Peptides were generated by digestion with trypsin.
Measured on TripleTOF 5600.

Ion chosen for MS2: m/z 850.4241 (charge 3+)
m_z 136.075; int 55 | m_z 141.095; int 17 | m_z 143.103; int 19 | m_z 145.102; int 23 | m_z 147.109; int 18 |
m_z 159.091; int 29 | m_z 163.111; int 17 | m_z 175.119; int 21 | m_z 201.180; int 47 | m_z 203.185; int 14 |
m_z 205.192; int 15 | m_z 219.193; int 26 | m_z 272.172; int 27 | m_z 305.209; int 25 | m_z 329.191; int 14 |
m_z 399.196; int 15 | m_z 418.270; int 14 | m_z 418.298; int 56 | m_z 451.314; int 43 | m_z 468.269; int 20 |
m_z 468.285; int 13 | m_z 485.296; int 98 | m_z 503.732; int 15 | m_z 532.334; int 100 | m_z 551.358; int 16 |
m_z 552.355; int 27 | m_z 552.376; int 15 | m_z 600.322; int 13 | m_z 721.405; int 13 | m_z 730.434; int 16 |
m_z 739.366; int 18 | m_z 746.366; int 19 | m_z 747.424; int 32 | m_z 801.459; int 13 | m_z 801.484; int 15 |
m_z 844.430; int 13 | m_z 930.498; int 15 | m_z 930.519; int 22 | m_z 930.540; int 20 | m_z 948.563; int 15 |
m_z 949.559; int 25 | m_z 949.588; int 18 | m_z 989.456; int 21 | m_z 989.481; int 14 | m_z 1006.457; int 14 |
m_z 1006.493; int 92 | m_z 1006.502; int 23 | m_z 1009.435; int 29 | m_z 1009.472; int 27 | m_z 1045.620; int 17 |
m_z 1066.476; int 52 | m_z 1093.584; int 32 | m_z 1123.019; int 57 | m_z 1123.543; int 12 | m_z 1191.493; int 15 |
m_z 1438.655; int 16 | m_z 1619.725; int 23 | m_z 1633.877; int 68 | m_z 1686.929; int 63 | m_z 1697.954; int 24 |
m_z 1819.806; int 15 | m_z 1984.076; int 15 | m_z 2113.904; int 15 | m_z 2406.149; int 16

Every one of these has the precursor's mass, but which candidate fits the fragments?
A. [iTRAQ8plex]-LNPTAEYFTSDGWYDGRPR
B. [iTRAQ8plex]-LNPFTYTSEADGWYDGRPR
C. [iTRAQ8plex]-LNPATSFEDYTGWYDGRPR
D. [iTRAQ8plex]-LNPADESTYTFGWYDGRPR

Answer: A

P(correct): 0.99
Peak labels:
imm. Y 136.075
imm. W 159.091
y1 175.119
y2 272.172
b1 418.298
y4-NH3 468.269
y4 485.296
b2 532.334
y5 600.322
b4 730.434
y6-NH3 746.366
b5 801.484
b6 930.519
y8-NH3 989.456
y8 1006.493
y18²⁺ 1066.476
b7 1093.584
y12-H2O 1438.655
y13 1619.725
y15 1819.806